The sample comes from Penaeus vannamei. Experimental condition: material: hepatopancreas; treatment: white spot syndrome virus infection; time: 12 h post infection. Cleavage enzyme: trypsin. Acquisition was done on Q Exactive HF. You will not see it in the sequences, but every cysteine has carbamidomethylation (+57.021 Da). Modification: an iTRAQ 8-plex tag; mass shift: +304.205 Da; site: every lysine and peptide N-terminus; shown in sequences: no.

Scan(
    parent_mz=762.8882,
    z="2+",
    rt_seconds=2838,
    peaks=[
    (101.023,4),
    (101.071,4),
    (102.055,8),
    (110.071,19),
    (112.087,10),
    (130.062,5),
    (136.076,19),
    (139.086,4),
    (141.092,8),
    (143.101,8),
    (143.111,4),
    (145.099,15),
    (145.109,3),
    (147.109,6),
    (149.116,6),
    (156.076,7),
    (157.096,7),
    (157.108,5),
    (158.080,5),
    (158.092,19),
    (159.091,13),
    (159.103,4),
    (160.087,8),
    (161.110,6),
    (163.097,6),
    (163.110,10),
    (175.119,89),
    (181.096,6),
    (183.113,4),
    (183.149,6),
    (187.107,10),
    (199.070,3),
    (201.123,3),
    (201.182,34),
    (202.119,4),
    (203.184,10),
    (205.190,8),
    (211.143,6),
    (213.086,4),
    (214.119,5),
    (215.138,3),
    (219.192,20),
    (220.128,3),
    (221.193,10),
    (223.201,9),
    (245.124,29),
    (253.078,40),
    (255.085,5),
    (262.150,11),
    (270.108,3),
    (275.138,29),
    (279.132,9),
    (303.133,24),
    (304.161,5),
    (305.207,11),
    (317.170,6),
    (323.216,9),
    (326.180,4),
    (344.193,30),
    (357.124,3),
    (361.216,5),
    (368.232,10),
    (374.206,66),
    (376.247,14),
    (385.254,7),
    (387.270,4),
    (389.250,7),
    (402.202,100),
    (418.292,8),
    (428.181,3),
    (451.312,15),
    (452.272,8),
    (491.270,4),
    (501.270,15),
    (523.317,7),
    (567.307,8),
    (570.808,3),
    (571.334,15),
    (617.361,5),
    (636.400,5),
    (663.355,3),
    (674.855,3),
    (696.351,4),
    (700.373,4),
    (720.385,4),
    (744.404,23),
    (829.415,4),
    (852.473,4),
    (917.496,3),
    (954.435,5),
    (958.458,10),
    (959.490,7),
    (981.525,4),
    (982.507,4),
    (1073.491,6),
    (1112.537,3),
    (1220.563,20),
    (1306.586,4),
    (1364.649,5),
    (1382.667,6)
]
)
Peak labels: 175.119 is y1 | 385.254 is y3 | 571.334 is y4 | 700.373 is y5 | 829.415 is y6 | 958.458 is y7 | 1073.491 is y8 | 567.307 is b2 | 696.351 is b3 | 954.435 is b5 | 157.108 is y1-18 | 158.092 is y1-17 | 368.232 is y3-17 | 102.055 is imm(E) | 112.087 is imm(R-17) | 159.091 is imm(W)
Candidate: FDEEEWPLR
Estimated confidence: 99%
Modifications: only the fixed ones; Monoisotopic mass: 1523.7563 Da; Error: +3.6 ppm; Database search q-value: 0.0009; Taxon: Penaeus vannamei; Order taken from the database: P7-L8